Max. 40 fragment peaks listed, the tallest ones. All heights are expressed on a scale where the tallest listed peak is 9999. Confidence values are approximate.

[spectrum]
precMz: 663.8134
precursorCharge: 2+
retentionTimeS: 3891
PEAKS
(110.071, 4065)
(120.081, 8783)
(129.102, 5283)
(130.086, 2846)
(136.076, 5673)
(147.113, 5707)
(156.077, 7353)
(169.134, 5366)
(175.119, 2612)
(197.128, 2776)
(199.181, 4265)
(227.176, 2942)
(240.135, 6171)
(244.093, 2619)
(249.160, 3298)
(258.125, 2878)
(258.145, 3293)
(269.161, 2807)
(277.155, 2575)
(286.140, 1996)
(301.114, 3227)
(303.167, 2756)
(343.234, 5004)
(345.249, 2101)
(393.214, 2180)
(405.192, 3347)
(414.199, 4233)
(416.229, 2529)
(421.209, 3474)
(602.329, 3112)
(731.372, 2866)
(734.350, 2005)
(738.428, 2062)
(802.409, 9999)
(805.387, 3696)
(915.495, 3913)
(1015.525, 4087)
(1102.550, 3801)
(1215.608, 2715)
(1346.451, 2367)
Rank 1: GGDFAEIFVEDK, 60%
Measured neutral mass: 1325.612 Da
Peak identities: 120.081: imm. F; 129.102: y1-H2O; 130.086: y1-NH3; 147.113: y1

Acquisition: Digestion protease: trypsin. The peptides were measured on Orbitrap Exploris 480.